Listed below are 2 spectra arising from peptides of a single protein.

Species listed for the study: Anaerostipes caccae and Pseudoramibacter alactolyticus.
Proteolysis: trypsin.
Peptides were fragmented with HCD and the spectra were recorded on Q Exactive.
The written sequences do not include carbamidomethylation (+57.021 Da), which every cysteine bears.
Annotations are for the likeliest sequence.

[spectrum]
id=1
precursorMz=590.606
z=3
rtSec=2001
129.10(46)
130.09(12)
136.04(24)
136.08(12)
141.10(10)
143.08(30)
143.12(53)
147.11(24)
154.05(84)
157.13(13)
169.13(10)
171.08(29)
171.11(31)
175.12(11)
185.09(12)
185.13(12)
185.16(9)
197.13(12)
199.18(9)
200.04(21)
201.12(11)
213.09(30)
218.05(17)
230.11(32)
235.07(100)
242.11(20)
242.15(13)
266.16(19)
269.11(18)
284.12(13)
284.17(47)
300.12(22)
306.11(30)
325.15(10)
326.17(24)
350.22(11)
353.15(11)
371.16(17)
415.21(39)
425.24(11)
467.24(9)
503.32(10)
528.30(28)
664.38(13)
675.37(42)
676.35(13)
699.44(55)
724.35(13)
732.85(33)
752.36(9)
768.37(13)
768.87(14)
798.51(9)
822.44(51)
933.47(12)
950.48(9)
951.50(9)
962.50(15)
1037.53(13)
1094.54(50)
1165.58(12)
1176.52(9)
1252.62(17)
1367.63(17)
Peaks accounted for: y1 +K = 147.11 | y2 +H = 284.17 | y3 +M = 415.21 | y4 +I = 528.30 | y5 +F = 675.37 | y6 +F = 822.44 | y7 +Q = 950.48 | y8 +S = 1037.53 | y9 +G = 1094.54 | y10 +A = 1165.58 | y11 +S = 1252.62 | y12 +D = 1367.63 | y13(2+) +P = 732.85 | y14(2+) +A = 768.37 | b2 +SM[+15.9949] = 235.07 | b3 +A = 306.11 | y1-H2O = 129.10 | y1-NH3 = 130.09 | y2-H2O = 266.16 | y7-NH3 = 933.47 | y7-NH3(2+) = 467.24 | y13-NH3(2+) = 724.35 | b2-CH4SO = 171.08 | b3-CH4SO = 242.11 | int. APD = 284.12 | int. PDS = 300.12 | int. APDS = 371.16 | y14(2+) iso1 = 768.87
Best match: SM[+15.9949]APDSAGSQFFIMHK, probability 0.99

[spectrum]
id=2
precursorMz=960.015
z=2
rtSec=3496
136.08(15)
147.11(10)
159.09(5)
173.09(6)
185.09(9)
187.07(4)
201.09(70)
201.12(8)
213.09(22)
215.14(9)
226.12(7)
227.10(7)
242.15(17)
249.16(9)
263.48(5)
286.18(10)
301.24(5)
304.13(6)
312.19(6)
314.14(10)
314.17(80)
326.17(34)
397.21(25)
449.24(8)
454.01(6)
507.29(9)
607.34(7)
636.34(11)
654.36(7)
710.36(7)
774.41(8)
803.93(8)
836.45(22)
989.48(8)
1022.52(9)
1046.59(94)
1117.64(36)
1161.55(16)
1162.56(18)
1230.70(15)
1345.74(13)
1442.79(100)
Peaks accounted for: y1 +K = 147.11 | y4 +NFV = 507.29 | y5 +E = 636.34 | y7 +TV = 836.45 | y9 +PI = 1046.59 | y11 +IA = 1230.70 | y12 +D = 1345.74 | y13 +P = 1442.79 | b2 +AE = 201.09 | b3 +L = 314.17 | a2 = 173.09 | a3 = 286.18 | int. PD-CO = 185.09 | int. TV = 201.12 | int. PD = 213.09 | int. IT = 215.14 | int. PIT = 312.19 | int. PDI = 326.17 | int. PDIA = 397.21 | Y immonium = 136.08
Best match: AELYPDIAPITVENFVK, probability 0.98

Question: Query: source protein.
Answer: Peptidyl-prolyl cis-trans isomerase (ANACAC_00836, B0MBA9, Anaerostipes caccae).

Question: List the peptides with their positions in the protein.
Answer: AELYPDIAPITVENFVK (18-34), SMAPDSAGSQFFIMHK (97-112).

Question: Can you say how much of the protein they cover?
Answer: 33/161 residues (20%).